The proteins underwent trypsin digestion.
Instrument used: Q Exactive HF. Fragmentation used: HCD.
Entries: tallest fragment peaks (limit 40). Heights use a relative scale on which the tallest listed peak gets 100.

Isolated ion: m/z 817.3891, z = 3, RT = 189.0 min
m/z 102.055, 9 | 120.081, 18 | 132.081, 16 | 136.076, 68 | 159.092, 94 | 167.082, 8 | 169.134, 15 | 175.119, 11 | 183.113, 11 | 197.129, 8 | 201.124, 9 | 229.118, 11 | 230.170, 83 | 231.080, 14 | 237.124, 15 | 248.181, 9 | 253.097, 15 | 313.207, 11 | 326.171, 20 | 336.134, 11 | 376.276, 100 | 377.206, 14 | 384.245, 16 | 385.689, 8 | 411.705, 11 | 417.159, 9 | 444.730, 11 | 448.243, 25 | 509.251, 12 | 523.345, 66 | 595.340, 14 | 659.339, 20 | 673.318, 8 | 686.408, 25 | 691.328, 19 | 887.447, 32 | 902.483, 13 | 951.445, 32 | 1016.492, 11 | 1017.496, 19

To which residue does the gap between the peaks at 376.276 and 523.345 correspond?
The match is phenylalanine (F): gap 147.069, residue mass 147.068.

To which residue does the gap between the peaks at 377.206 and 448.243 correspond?
Subtraction gives 71.037, which matches the residue mass of alanine (A) (71.037).

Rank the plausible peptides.
(+229.16)-M(+15.99)APNYEWM(+15.99)TYSEYFK(+229.16)
Conf.: 99%
Alternative assignments: none found

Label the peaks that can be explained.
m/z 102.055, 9 imm. E | 120.081, 18 imm. F | 132.081, 16 none | 136.076, 68 imm. Y | 159.092, 94 imm. W | 167.082, 8 none | 169.134, 15 none | 175.119, 11 none | 183.113, 11 none | 197.129, 8 none | 201.124, 9 none | 229.118, 11 none | 230.170, 83 intact tag | 231.080, 14 none | 237.124, 15 none | 248.181, 9 none | 253.097, 15 none | 313.207, 11 none | 326.171, 20 none | 336.134, 11 none | 376.276, 100 y1 | 377.206, 14 b1 | 384.245, 16 b2-CH4SO | 385.689, 8 none | 411.705, 11 none | 417.159, 9 none | 444.730, 11 none | 448.243, 25 b2 | 509.251, 12 none | 523.345, 66 y2 | 595.340, 14 b4-CH4SO | 659.339, 20 b4 | 673.318, 8 none | 686.408, 25 y3 | 691.328, 19 none | 887.447, 32 b6-CH4SO | 902.483, 13 y5 | 951.445, 32 b6 | 1016.492, 11 none | 1017.496, 19 none

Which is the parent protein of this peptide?
AMP-dependent synthetase/ligase domain-containing protein (EMIHUDRAFT_459357, R1BZG5), residues 66 to 80; it is shared, with other genes numbering 1.

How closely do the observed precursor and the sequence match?
Theoretical m/z 817.3865; mass error +3.2 ppm.

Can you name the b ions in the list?
b1, b2, b4 and b6.